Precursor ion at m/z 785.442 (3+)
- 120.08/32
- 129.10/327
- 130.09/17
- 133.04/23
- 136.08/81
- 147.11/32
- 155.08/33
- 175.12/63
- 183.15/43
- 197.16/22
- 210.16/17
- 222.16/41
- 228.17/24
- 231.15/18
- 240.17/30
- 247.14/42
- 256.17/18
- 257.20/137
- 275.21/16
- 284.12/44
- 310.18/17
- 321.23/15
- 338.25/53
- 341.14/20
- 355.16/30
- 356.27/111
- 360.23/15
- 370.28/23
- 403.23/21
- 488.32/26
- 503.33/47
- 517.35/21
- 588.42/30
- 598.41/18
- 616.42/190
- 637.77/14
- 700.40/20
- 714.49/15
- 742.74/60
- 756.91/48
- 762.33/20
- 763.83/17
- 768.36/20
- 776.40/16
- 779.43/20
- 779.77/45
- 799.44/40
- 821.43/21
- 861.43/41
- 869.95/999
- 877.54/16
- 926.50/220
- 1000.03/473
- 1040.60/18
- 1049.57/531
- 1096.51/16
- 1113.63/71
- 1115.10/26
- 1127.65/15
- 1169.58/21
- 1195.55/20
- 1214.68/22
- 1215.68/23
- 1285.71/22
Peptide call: KKVFLPENIVC(cam)ARPQSLAQR
P(correct): 0.99
Alternatives: -
PTMs: carbamidomethylation on C11; Calculated monoisotopic mass: 2353.3053 Da; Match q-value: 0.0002; From protein: LRRCT domain-containing protein (LOC127367924, A0A8C4H426); Species: Dicentrarchus labrax; Observed mass: 2353.304 Da
Ions assigned:
- 120.08/32 imm. F
- 129.10/327 b2^2+
- 130.09/17 ?
- 133.04/23 imm. C(cam)
- 136.08/81 ?
- 147.11/32 ?
- 155.08/33 ?
- 175.12/63 y1
- 183.15/43 ?
- 197.16/22 ?
- 210.16/17 ?
- 222.16/41 ?
- 228.17/24 int KV
- 231.15/18 ?
- 240.17/30 b2-17
- 247.14/42 int VF
- 256.17/18 ?
- 257.20/137 b2
- 275.21/16 ?
- 284.12/44 ?
- 310.18/17 ?
- 321.23/15 ?
- 338.25/53 b3-18
- 341.14/20 ?
- 355.16/30 ?
- 356.27/111 b3
- 360.23/15 int VFL
- 370.28/23 ?
- 403.23/21 ?
- 488.32/26 int KVFL
- 503.33/47 b4
- 517.35/21 ?
- 588.42/30 a5
- 598.41/18 b5-18
- 616.42/190 b5
- 637.77/14 ?
- 700.40/20 b12^2+
- 714.49/15 ?
- 742.74/60 y19^3+
- 756.91/48 y13^2+
- 762.33/20 ?
- 763.83/17 ?
- 768.36/20 ?
- 776.40/16 ?
- 779.43/20 prec-18^3+
- 779.77/45 prec-17^3+
- 799.44/40 y7
- 821.43/21 y14^2+
- 861.43/41 ?
- 869.95/999 y15^2+
- 877.54/16 ?
- 926.50/220 y16^2+
- 1000.03/473 y17^2+
- 1040.60/18 ?
- 1049.57/531 y18^2+
- 1096.51/16 ?
- 1113.63/71 y19^2+
- 1115.10/26 ?
- 1127.65/15 ?
- 1169.58/21 y10-17
- 1195.55/20 ?
- 1214.68/22 ?
- 1215.68/23 ?
- 1285.71/22 ?

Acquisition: Biological source: Dicentrarchus labrax. Conditions of this sample: material: blood serum. Protein digestion was performed with trypsin. Spectrometer: Orbitrap Exploris 480.